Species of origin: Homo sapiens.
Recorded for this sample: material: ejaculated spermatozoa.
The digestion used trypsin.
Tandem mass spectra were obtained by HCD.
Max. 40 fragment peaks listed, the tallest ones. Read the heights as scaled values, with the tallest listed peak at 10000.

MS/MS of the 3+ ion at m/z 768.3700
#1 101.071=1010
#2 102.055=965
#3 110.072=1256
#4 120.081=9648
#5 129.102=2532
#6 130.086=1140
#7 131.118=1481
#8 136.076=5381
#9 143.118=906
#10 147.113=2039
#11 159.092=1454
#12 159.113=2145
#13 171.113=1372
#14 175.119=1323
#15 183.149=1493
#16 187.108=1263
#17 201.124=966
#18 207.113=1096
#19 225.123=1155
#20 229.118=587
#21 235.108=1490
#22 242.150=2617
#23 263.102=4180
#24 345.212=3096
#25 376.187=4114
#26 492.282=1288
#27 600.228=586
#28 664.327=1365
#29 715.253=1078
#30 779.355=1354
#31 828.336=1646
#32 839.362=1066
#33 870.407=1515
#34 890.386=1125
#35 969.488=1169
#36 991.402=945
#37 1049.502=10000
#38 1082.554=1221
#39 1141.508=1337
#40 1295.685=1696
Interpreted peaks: {"147.113": "y(1) +K", "345.212": "y(3) +PT", "492.282": "y(4) +F", "664.327": "y(6) +GD", "779.355": "y(7) +D", "1141.508": "y(10) +SFQ", "187.108": "b(2) +VS", "1049.502": "b(9)", "129.102": "y(1)-18", "130.086": "y(1)-17", "890.386": "y(8)-17", "159.113": "a(2)", "201.124": "internal-LS", "207.113": "internal-SF-28", "235.108": "internal-SF", "263.102": "internal-DF", "101.071": "imm(Q)", "102.055": "imm(E)", "120.081": "imm(F)", "159.092": "imm(W)"}
Proposed sequence: VSGWLQ(+0.98)TEFLSFQDGDFPTK
Confidence in the match: 50%
Alternative assignments: VSGWLQTEFLSFQDGDFPTK selected as M+1 [40%]
Protein: Acrosin-binding protein (ACRBP, Q8NEB7)
Taxon: Homo sapiens
Observed mass: 2302.088 Da